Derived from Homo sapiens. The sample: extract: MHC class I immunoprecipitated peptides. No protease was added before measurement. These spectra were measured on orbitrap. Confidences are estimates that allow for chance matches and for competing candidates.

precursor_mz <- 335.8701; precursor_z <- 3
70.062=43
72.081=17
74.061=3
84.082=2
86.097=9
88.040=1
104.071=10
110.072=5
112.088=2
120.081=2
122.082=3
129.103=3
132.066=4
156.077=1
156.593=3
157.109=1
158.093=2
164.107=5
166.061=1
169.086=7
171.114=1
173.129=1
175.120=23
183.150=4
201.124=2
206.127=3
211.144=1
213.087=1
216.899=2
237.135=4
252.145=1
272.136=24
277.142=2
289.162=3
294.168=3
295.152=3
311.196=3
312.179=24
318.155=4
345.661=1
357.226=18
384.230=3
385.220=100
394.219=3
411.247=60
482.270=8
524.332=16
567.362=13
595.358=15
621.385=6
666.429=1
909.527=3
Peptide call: RDIPIVHR [0.99]
Molecular formula: C44H76N16O11
Calculated monoisotopic mass: 1004.5879 Da
Mass error: +0.5 ppm
Explained intensity: 77%
Bond coverage: 6 of 7
Source protein: Signal peptidase complex catalytic subunit SEC11C (SEC11C, Q9BY50)
Location: 102-109
Observed mass: 1004.588 Da
Matched peaks: 72.081 -> V immonium, 86.097 -> L/I immonium, 88.040 -> D immonium, 110.072 -> H immonium, 112.088 -> R-NH3 immonium, 156.593 -> y2 2+, 157.109 -> y1-H2O, 158.093 -> y1-NH3, 175.120 -> y1, 183.150 -> int. IP-CO, 206.127 -> y3 2+, 211.144 -> int. IP, 237.135 -> int. VH, 272.136 -> b2, 294.168 -> y2-H2O, 295.152 -> y2-NH3, 311.196 -> y5 2+, 312.179 -> y2, 357.226 -> a3, 385.220 -> b3, 394.219 -> y3-NH3, 411.247 -> y3, 482.270 -> b4, 524.332 -> y4, 567.362 -> a5, 595.358 -> b5, 621.385 -> y5